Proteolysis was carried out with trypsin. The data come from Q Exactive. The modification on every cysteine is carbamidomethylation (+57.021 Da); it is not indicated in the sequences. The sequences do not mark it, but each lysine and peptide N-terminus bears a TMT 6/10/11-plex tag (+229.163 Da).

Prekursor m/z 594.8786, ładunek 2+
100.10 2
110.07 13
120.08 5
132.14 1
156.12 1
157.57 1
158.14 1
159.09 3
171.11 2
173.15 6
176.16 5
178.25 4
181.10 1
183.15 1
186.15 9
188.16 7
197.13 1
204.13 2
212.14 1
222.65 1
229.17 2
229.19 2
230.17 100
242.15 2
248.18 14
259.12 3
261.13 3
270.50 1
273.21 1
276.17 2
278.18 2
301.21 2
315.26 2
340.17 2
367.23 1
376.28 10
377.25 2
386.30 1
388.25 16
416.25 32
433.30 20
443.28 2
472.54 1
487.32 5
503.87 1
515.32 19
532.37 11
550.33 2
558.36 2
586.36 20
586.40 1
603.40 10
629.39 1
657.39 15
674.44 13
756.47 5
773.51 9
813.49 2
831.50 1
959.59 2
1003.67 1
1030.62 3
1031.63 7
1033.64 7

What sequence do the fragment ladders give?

Neutral precursor mass: 1187.743 Da, from m/z 594.8786 at charge 2+.

From a start of water plus a proton (19.018), the y ions read from the C-terminal end:
y1 376.28: +357.26 = K(+229.16)
y2 433.30: +57.02 = G
y3 532.37: +99.07 = V
y4 603.40: +71.03 = A
y5 674.44: +71.04 = A
y6 773.51: +99.07 = V
Delta mass, final y ion to intact peptide (MH+): 415.24 = W with the terminal +229.16

b-ion series, N-terminus onward, starting at 1.007 (a proton):
b1 416.25: +415.24 = W with the terminal +229.16
b2 515.32: +99.07 = V
b3 586.36: +71.04 = A
b4 657.39: +71.03 = A
b5 756.47: +99.08 = V
b6 813.49: +57.02 = G
Going from the last b ion to the whole peptide (MH+ minus water): 357.25 = K(+229.16)

The match is WVAAVGK (calculated mass 1187.743 Da).

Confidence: confident
Fragment matches: y1 = 376.28; y2 = 433.30; y3 = 532.37; y4 = 603.40; y5 = 674.44; y6 = 773.51; b1 = 416.25; b2 = 515.32; b3 = 586.36; b4 = 657.39; b5 = 756.47; b6 = 813.49; a1 = 388.25; a2 = 487.32; a3 = 558.36; int VA = 171.11; int VAA = 242.15; W immonium = 159.09; cleaved tag = 230.17